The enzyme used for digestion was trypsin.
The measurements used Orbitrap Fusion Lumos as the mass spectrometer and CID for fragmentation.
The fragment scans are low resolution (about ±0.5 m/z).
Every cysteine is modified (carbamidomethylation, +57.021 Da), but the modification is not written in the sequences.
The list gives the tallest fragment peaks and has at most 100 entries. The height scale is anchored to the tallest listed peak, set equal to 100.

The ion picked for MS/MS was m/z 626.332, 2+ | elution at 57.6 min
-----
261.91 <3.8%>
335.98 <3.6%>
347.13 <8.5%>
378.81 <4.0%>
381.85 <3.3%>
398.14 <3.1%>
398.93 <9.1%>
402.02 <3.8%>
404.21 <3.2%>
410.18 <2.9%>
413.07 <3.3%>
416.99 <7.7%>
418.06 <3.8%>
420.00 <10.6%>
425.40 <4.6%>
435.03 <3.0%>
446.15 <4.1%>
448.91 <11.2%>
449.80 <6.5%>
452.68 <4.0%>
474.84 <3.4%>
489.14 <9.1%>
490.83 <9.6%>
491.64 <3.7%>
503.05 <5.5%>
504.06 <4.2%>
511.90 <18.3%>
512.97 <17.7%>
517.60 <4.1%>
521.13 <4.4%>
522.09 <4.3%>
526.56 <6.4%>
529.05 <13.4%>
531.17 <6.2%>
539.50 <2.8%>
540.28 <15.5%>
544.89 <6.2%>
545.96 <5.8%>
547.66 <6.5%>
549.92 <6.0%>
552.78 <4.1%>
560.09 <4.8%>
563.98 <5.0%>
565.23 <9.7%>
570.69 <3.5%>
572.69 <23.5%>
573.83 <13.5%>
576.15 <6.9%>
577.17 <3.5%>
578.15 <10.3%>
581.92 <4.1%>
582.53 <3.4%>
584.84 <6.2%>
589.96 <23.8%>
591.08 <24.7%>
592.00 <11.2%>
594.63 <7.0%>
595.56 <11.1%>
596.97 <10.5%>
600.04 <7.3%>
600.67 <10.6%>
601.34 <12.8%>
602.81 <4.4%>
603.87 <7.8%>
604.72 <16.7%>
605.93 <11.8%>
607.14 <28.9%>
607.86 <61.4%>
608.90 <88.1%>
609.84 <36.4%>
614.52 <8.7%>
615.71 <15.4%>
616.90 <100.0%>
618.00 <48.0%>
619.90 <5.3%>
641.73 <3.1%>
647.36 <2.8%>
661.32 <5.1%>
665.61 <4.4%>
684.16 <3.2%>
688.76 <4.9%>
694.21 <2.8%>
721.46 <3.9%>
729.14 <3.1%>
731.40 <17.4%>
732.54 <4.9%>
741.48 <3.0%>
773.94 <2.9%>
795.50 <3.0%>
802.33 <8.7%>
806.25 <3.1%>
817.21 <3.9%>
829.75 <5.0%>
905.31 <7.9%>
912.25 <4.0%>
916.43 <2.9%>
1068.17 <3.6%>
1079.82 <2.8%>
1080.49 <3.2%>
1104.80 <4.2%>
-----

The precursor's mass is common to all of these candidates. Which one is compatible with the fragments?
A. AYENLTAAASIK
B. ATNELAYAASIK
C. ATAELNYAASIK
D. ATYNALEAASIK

Final answer: D, ATYNALEAASIK. In terms of matched b and y ions, the counts are 7 for A, 9 for B, 8 for C and 15 for D.

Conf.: 99%
Marked peaks: [(347.13, "y3+"), (489.14, "y5+"), (521.13, "b5+"), (540.28, "y10++"), (591.08, "y11++"), (601.34, "y6-NH3+"), (616.90, "prec-H2O++"), (731.40, "y7+"), (732.54, "y7+ M+1"), (802.33, "y8+"), (905.31, "b9+"), (916.43, "y9+")]